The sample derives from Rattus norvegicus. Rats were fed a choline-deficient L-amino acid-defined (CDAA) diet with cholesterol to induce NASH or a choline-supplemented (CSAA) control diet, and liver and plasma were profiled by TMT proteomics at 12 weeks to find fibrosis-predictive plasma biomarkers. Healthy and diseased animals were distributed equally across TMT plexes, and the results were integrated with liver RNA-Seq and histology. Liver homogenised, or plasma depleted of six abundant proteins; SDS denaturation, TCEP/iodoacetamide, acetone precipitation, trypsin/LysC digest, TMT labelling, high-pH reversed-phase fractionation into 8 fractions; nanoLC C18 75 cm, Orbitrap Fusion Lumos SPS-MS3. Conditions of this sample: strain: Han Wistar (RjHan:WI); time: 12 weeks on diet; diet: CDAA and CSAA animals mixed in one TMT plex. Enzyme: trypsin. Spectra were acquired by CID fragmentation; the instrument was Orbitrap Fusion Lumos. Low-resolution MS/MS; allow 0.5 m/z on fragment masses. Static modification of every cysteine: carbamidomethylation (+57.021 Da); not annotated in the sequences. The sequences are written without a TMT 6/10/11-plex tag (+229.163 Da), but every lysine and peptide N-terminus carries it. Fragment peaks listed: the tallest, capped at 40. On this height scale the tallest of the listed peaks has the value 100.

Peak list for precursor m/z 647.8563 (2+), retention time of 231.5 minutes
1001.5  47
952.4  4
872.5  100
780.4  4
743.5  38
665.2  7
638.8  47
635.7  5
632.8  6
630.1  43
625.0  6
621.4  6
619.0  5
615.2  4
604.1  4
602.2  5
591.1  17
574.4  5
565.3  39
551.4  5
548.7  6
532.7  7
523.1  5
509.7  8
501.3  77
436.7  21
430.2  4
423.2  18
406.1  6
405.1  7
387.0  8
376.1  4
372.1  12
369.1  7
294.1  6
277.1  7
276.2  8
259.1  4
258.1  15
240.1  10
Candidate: ISSLLEEQF (0.99)
Elemental formula: C56[13C]4H96N11[15N]O19
Precursor error: -3.0 ppm
Backbone bonds with an ion: 6 of 8
Neutral mass: 1293.698 Da
Cleavage: one end was not made by the enzyme
Order not fixed by the main ion series: S3-L4, Q8-F9
Peak identities: y(2)-H2O 276.2, y(2) 294.1, y(3)-H2O 405.1, y(3) 423.2, b(2) 430.2, precursor-H2O^2 638.8, y(5) 665.2, b(5) 743.5, b(6) 872.5, y(8) 952.4, b(7) 1001.5